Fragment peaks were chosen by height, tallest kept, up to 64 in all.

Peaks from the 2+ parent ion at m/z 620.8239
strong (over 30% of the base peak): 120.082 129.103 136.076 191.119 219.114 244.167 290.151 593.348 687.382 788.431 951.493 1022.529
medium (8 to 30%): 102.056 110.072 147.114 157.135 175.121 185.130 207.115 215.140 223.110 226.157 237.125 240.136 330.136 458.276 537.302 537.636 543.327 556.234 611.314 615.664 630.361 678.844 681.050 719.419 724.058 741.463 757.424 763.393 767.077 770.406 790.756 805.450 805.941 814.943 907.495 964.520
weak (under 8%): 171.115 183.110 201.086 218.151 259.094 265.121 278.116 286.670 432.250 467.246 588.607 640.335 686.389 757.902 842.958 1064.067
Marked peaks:
- 215.140: y2 +PV
- 543.327: y5 +TAR
- 630.361: y6 +S
- 687.382: y7 +G
- 788.431: y8 +T
- 951.493: y9 +Y
- 1022.529: y10 +A
- 219.114: b2 +AF
- 290.151: b3 +A
- 467.246: y9-H2O^2+
- 191.119: a2
- 237.125: int YT-CO
- 265.121: int YT
- 120.082: imm(F)
- 136.076: imm(Y)
Best candidate: AFAYTGSTARPV, 0.99
PTMs: none | Molecular formula: C56H85N15O17 | Theoretical neutral mass: 1239.6248 Da | Bond coverage: 7 of 11 | Protein match: Electron transfer flavoprotein subunit alpha (DEACI_0460, A0A8S0WVS4) | Location: 143-154 | Species: Acididesulfobacillus acetoxydans | Termini: one end was not made by the enzyme | Order not shown by the fragments: A1-F2, T8-R10, P11-V12

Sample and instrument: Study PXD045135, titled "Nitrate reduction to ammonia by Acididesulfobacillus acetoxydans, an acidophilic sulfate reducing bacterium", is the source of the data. The sample under study is from Acididesulfobacillus acetoxydans. The protein sample was treated with trypsin for digestion. For these measurements the instrument was Orbitrap Exploris 480 and fragmentation was done by HCD.